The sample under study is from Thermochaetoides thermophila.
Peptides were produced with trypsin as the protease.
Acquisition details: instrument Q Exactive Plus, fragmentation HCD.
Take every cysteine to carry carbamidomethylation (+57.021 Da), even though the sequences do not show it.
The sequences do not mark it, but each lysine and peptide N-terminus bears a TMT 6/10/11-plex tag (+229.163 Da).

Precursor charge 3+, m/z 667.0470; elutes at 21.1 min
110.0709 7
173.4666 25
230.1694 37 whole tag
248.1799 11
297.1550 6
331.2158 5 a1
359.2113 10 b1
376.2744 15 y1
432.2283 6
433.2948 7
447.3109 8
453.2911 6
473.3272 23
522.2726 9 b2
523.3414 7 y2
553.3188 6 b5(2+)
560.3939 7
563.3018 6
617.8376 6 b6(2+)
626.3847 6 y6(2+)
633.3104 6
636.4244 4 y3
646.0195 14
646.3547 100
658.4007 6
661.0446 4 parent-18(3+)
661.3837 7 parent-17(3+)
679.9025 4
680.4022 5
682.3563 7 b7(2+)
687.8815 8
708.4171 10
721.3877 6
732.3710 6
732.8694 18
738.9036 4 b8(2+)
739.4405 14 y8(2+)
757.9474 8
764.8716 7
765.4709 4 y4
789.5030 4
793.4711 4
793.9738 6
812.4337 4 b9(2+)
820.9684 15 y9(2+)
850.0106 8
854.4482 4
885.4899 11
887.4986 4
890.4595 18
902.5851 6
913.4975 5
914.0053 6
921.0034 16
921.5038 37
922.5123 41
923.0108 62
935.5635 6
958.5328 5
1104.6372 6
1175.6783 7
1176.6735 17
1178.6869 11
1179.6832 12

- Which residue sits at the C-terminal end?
  K, lysine.

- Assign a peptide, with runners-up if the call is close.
  EYPEKEEIFK
Confidence: 0.99

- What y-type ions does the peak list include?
  y1, y2, y3, y4, y6, y8 and y9.

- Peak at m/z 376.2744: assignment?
  For m/z 376.2744, the assignment is y1: the last residue (K), charge 1+.

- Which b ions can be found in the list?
  b1, b2, b5, b6, b7, b8 and b9.